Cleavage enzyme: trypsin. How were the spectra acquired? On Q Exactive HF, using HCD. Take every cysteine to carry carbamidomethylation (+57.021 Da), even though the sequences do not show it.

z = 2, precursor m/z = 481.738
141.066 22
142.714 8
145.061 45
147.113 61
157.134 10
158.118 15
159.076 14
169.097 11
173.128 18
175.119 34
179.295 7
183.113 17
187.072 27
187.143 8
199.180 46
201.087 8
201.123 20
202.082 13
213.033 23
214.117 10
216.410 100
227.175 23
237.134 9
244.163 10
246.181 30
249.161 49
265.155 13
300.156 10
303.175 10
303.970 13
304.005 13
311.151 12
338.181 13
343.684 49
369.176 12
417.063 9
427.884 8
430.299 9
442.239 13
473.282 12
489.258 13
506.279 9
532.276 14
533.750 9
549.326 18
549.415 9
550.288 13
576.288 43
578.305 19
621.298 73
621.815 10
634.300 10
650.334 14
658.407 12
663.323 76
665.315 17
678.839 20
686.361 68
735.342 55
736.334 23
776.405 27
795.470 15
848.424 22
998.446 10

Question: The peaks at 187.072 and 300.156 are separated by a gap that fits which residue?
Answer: The spacing comes out at 113.084. That corresponds to leucine or isoleucine (L/I), residue mass 113.084.

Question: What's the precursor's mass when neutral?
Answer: In daltons, 961.461, from (m/z − 1.00728) × 2.

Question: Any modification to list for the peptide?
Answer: None.

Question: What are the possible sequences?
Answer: ADLSSWQR [confident, 99%]

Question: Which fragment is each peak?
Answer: 159.076 a2 | 175.119 y1 | 187.072 b2 | 300.156 b3 | 303.175 y2 | 369.176 b4-H2O | 489.258 y3 | 576.288 y4 | 663.323 y5 | 776.405 y6

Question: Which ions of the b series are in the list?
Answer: b2 and b3.

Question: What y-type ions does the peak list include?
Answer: y1, y2, y3, y4, y5 and y6.